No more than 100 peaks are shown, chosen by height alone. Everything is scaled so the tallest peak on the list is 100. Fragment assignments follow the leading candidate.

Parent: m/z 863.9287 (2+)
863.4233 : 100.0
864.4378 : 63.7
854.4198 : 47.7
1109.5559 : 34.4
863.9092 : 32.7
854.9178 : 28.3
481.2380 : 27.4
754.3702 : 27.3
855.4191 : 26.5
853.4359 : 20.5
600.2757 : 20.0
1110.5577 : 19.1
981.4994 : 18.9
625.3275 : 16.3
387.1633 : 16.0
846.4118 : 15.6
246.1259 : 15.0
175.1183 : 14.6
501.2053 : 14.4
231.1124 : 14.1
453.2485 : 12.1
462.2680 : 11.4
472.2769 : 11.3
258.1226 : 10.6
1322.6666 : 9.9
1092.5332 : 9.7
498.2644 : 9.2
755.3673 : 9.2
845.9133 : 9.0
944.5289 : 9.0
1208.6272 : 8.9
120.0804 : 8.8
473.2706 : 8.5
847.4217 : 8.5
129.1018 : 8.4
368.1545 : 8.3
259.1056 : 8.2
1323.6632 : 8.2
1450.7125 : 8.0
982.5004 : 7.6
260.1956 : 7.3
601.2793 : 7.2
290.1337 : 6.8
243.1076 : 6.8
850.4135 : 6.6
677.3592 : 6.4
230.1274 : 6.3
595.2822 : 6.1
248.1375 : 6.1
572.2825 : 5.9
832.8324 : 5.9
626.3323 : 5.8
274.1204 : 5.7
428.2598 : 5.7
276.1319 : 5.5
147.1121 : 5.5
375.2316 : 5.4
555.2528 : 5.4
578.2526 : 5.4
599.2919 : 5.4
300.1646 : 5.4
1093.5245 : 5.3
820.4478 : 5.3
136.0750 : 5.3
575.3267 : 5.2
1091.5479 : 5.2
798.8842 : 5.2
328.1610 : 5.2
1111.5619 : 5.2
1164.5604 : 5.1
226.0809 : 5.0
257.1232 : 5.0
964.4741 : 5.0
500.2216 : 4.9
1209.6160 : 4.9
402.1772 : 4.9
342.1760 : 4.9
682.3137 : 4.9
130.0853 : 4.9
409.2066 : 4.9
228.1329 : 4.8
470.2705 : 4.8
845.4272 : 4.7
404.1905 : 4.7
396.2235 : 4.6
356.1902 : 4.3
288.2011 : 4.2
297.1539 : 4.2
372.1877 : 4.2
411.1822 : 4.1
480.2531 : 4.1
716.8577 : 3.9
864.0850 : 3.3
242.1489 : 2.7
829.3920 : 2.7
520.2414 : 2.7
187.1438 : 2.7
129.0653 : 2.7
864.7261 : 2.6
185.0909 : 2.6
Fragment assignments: 120.0804 -> F immonium, 136.0750 -> Y immonium, 175.1183 -> y1, 228.1329 -> VQ internal, 243.1076 -> QN internal, 248.1375 -> a2, 257.1232 -> QQ internal, 258.1226 -> b2-H2O, 259.1056 -> b2-NH3, 276.1319 -> b2, 288.2011 -> y2, 342.1760 -> QNV internal, 356.1902 -> VQQ internal, 375.2316 -> y3, 387.1633 -> b3-NH3, 404.1905 -> b3, 462.2680 -> y4, 500.2216 -> b4-H2O, 501.2053 -> b4-NH3, 520.2414 -> QVEY internal, 599.2919 -> b5-H2O, 600.2757 -> b5-NH3, 601.2793 -> b5-NH3+i, 625.3275 -> y5, 626.3323 -> y5+i, 716.8577 -> y12-H2O^2, 754.3702 -> y6, 755.3673 -> y6+i, 853.4359 -> y7, 854.4198 -> p-H2O^2, 854.9178 -> p-H2O^2+i, 855.4191 -> p-H2O^2+2i, 863.4233 -> p^2, 964.4741 -> y8-NH3, 981.4994 -> y8, 982.5004 -> y8+i, 1091.5479 -> y9-H2O, 1092.5332 -> y9-NH3, 1109.5559 -> y9, 1110.5577 -> y9+i, 1111.5619 -> y9+2i, 1208.6272 -> y10, 1322.6666 -> y11, 1323.6632 -> y11+i, 1450.7125 -> y12
Best candidate: QFQNVQQVEYSSIR with an M+1 precursor
Confidence: 90%
Close rivals: -
Modifications: none
Calculated mass: 1724.8482 Da
Intensity explained: 58%
Cleavages seen: 12 of 13
Taxon: Homo sapiens
Measured neutral mass: 1725.843 Da (M+1 peak)
Residues the ladder does not order: Q1-F2

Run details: Sample from Homo sapiens. Sample conditions: material: glioblastoma cell line cells. Dissociation method: HCD.